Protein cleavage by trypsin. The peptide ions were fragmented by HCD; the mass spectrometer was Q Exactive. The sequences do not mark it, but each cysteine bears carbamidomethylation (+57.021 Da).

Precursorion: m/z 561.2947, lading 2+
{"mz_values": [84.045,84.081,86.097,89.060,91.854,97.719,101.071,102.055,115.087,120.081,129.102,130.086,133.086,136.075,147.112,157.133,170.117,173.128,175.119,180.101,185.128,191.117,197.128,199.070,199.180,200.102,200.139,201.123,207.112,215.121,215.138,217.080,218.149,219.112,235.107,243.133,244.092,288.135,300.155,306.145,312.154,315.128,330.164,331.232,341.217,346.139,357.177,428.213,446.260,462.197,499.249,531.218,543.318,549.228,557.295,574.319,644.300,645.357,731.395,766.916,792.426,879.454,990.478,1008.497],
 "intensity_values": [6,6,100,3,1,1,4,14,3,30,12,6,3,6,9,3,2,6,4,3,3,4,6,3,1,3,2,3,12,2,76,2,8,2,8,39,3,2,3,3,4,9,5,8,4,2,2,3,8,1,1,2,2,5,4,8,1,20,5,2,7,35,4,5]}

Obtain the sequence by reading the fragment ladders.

Precursor neutral mass is 1120.575 Da (m/z 561.2947, charge state 2+).

y ladder, read from the C-terminal end, beginning with water plus a proton (19.018):
y1 147.112: +128.094 = K
y2 218.149: +71.037 = A
y3 331.232: +113.083 = L/I
y4 446.260: +115.028 = D
y5 574.319: +128.059 = Q
y6 645.357: +71.038 = A
y7 792.426: +147.069 = F
y8 879.454: +87.028 = S
y9 1008.497: +129.043 = E
Interval from the last y ion to the full peptide (MH+): 113.09 = L/I

b series | from N-terminus | start H+ (1.007):
b2 243.133: +242.126 = maybe E + L/I, or K + N; order not shown
b3 330.164: +87.031 = S

We match the spectrum to LESFAQDLAK, calculated mass 1120.576 Da. Caveat: nothing in these steps tells L from I.

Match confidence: confident
Matched peaks:
84.045 imm. E-H2O
84.081 imm. K-NH3
86.097 imm. L/I
101.071 imm. Q
102.055 imm. E
120.081 imm. F
129.102 y1-H2O
130.086 y1-NH3
147.112 y1
157.133 internal LA-CO
185.128 internal LA
191.117 internal FA-CO
199.070 internal ES-H2O
200.102 internal AQ
200.139 y2-H2O
201.123 y2-NH3
207.112 internal SF-CO
215.138 a2
217.080 internal ES
218.149 y2
219.112 internal FA
235.107 internal SF
243.133 b2
244.092 internal QD
288.135 internal SFA-H2O
300.155 internal DLA
306.145 internal SFA
312.154 b3-H2O
315.128 internal AQD
330.164 b3
331.232 y3
357.177 internal QDL
428.213 internal AQDL
446.260 y4
462.197 internal FAQD
557.295 y5-NH3
574.319 y5
645.357 y6
792.426 y7
879.454 y8
990.478 y9-H2O
1008.497 y9